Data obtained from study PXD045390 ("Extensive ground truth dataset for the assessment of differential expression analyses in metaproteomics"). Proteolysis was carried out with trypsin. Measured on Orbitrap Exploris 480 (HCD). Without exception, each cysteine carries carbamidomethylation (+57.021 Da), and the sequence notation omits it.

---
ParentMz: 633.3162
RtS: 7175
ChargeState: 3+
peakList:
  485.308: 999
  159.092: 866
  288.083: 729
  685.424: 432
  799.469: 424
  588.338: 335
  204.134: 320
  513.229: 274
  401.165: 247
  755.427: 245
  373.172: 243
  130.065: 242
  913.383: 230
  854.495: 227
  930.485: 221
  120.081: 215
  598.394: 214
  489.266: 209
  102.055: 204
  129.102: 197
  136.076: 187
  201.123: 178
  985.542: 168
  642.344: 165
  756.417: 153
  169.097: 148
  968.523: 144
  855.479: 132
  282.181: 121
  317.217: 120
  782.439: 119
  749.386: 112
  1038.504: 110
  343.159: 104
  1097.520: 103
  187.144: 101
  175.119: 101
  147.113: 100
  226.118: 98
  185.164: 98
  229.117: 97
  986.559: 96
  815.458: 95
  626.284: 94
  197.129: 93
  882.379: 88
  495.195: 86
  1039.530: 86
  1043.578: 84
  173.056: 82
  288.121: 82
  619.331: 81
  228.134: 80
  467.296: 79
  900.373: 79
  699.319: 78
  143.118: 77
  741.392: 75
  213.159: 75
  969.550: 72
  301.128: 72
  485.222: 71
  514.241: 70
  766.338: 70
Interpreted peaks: {"y1 +K": 147.113, "y2 +G": 204.134, "y3 +L": 317.217, "y5 +PA": 485.308, "y6 +L": 598.394, "y7 +S": 685.424, "y8 +N": 799.469, "y9 +W": 985.542, "y15(2+)": 749.386, "b2 +N[Deamidated]G": 173.056, "b3 +D": 288.083, "b4 +L": 401.165, "b7 +PGA": 626.284, "b10 +SAE": 913.383, "y1-H2O": 129.102, "y8-NH3": 782.439, "y9-NH3": 968.523, "b9-H2O": 766.338, "a4": 373.172, "int(PA)": 169.097, "int(SL)": 201.123, "int(PGA)": 226.118, "int(DL)": 229.117, "int(LPA)": 282.181, "int(SAE)": 288.121, "int(WN)": 301.128, "int(PGASAE)": 513.229, "E immonium": 102.055, "W immonium": 159.092}
Candidates:
1) N[Deamidated]GDLPGASAEWNSLPALGK (moderate, 65%)
2) N[Deamidated]GDLPGASAEWNSLPAIGK (very weak, 30%)
Leucine and isoleucine cannot be told apart here.
Observed mass: 1896.927 Da